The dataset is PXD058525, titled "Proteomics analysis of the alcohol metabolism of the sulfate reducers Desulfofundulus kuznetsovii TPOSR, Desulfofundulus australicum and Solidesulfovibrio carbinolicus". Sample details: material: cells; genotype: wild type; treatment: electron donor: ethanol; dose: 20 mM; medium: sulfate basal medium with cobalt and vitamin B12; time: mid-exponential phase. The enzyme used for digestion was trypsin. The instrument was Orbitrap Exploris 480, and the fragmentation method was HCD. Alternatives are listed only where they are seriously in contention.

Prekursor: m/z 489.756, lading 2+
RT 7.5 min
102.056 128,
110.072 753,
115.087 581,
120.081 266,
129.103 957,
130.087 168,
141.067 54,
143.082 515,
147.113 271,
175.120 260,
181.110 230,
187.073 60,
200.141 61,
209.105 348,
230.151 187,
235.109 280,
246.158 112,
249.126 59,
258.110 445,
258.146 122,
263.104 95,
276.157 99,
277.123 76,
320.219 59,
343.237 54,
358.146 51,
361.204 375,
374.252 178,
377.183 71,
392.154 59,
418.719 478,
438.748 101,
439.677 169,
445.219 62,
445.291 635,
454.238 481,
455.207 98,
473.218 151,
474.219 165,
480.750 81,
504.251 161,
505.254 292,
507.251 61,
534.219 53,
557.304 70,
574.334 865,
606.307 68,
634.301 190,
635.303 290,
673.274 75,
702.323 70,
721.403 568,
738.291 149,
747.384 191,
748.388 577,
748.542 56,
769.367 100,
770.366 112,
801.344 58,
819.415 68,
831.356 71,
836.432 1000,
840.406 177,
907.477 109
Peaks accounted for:
* 175.120 = y(1) +R
* 246.158 = y(2) +A
* 374.252 = y(3) +K
* 445.291 = y(4) +A
* 574.334 = y(5) +E
* 721.403 = y(6) +F
* 361.204 = y(6)^2
* 836.432 = y(7) +D
* 418.719 = y(7)^2
* 907.477 = y(8) +A
* 454.238 = y(8)^2
* 143.082 = b(2) +AA
* 258.110 = b(3) +D
* 534.219 = b(5) +FE
* 557.304 = y(5)-17
* 115.087 = a(2)
* 480.750 = p-18^2
* 187.073 = int(AD)
* 200.141 = int(AK)
* 235.109 = int(DF-28)
* 263.104 = int(DF)
* 102.056 = immonium E
* 120.081 = immonium F
Best hit: AADFEAKAR
Confidence: 0.99
Mods: none
Share of listed intensity explained: 52%
Bond coverage: 8 of 8
Protein match: Molecular chaperone Skp (C3Y92_03375, A0A4P6HIT8)
Protein positions: 89-97
Precursor neutral mass: 977.497 Da
Residues whose order the peaks leave open: none